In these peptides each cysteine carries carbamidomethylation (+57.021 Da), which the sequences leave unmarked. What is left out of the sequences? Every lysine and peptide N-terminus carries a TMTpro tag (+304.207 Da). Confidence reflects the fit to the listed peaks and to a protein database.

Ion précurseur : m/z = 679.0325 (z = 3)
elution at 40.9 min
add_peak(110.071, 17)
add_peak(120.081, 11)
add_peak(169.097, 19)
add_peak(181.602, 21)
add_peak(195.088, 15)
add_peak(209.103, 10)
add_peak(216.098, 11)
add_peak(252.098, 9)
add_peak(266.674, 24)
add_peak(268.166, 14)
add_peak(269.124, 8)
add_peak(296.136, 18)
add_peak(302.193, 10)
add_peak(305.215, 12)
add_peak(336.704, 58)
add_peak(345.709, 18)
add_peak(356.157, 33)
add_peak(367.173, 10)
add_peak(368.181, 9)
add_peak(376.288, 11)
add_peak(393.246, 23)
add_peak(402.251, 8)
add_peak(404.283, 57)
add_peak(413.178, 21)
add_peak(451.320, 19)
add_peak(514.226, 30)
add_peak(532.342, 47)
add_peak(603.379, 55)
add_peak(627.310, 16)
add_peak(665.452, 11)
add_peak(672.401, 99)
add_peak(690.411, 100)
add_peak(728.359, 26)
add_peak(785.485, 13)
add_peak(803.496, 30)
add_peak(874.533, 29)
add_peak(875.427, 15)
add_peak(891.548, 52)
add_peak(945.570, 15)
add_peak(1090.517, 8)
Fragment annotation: 356.16 y3 +HAE | 413.18 y4 +G | 514.23 y5 +T | 627.31 y6 +I | 728.36 y7 +T | 875.43 y8 +F | 1090.52 y10 +NT | 404.28 b1 +V | 532.34 b2 +Q | 603.38 b3 +A | 690.41 b4 +S | 803.50 b5 +L | 874.53 b6 +A | 945.57 b7 +A | 672.40 b4-H2O | 785.49 b5-H2O | 376.29 a1 | 195.09 internal GH | 209.10 internal HA | 216.10 internal NT | 296.14 internal TGH | 367.17 internal TGHA | 110.07 immonium H | 120.08 immonium F | 305.22 tag ion
Shortlist:
#1 VQASLAANTFTITGHAE - very high
PTMs: only the fixed ones | Molecular formula: C83[13C]7H144N22[15N]2O29 | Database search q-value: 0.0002 | Measured neutral mass: 2034.076 Da | Termini: one end was not made by the enzyme | Residues whose order the peaks leave open: N8-T9, H15-E17

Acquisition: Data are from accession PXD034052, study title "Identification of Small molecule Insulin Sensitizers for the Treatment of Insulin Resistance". Organism: Mus musculus. The sample: multiplex: pooled TMTpro-16plex channels of mixed experimental conditions. The peptides come from proteins digested with trypsin. Mass spectrometer: Orbitrap Eclipse. Fragmentation method: HCD.